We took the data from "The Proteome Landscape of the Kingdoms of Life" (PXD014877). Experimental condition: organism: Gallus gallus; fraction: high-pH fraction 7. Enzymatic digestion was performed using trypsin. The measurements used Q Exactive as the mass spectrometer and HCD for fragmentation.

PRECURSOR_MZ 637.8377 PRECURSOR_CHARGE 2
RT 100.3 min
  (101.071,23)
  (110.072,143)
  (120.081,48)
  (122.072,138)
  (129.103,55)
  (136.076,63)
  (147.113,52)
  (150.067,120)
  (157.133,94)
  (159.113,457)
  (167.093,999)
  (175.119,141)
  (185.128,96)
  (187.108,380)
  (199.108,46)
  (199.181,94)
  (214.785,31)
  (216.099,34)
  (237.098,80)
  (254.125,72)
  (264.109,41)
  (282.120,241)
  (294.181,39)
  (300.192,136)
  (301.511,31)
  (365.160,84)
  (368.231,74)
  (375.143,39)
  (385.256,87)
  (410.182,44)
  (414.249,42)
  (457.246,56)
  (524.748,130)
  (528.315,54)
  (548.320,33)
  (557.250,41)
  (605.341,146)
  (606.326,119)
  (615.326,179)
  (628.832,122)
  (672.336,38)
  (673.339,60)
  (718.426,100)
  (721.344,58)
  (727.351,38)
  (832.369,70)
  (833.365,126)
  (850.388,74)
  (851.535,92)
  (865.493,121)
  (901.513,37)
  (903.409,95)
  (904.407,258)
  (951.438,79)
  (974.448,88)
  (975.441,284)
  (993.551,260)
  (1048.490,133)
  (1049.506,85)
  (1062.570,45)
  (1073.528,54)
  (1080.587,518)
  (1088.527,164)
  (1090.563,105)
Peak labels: y1 = 175.119, y3 = 385.256, y4 = 548.320, y5 = 605.341, y6 = 718.426, y7 = 865.493, y8 = 993.551, y9 = 1080.587, b2 = 282.120, b3 = 410.182, b4 = 557.250, b6 = 727.351, y3-NH3 = 368.231, y9-H2O = 1062.570, b2-H2O = 264.109, a1 = 167.093, a2 = 254.125, p-H2O^2 = 628.832, int(SQ) = 216.099, immonium Q = 101.071, immonium H = 110.072, immonium F = 120.081, immonium Y = 136.076
Match: H(cam)SQFIGYPIR (medium, 80%); (cam)-HSQFIGYPIR (very low, 10%)
These differ only in where the modification sits.
Neutral mass: 1273.661 Da